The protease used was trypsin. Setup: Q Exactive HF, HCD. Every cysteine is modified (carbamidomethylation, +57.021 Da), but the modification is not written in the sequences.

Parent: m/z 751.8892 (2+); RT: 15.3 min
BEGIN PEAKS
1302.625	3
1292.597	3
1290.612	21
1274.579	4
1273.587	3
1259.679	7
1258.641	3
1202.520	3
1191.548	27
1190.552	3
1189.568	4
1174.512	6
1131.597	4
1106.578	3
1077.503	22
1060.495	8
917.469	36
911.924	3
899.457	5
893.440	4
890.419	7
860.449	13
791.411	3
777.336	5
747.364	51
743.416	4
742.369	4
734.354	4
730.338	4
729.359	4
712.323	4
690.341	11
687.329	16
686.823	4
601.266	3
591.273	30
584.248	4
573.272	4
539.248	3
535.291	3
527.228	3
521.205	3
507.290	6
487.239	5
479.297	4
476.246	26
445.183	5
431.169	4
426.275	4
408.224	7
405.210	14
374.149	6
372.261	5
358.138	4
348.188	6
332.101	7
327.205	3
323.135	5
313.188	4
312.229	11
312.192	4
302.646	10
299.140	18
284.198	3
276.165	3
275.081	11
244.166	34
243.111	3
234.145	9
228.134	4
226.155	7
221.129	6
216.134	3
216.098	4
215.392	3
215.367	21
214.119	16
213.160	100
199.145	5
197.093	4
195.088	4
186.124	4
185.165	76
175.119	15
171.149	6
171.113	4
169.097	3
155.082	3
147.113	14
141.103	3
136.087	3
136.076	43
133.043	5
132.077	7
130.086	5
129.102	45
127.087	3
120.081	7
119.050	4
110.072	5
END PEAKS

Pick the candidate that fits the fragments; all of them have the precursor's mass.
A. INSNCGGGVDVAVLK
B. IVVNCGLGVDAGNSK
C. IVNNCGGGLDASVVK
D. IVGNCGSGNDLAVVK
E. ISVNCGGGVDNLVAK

B, sequence IVVNCGLGVDAGNSK. The b and y ions that match come to 2 for A, 16 for B, 5 for C, 4 for D and 2 for E.

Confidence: very strong, 99%
Assignments: [(213.16, "b2"), (185.17, "a2"), (747.36, "y8"), (129.10, "y1-H2O"), (917.47, "y10"), (591.27, "y6"), (1191.55, "y12"), (476.25, "y5"), (1077.50, "y11"), (1290.61, "y13"), (214.12, "internal-VN"), (405.21, "y4"), (147.11, "y1"), (860.45, "y9"), (275.08, "internal-NC"), (690.34, "y7"), (312.23, "b3"), (234.15, "y2"), (332.10, "internal-NCG"), (374.15, "internal-VNC"), (171.15, "internal-VV-CO"), (348.19, "y3"), (1174.51, "y12-NH3"), (445.18, "internal-NCGL"), (133.04, "imm(C(cam))"), (130.09, "y1-NH3"), (899.46, "y10-H2O"), (199.15, "internal-VV"), (313.19, "internal-VVN"), (186.12, "internal-VN-CO"), (431.17, "internal-VNCG"), (171.11, "internal-GL"), (358.14, "internal-DAGN"), (730.34, "y8-NH3"), (1274.58, "y13-NH3+i"), (729.36, "y8-H2O"), (228.13, "internal-GLG"), (426.28, "b4"), (243.11, "internal-AGN"), (216.13, "y2-H2O"), (1273.59, "y13-NH3"), (327.21, "internal-GLGV")]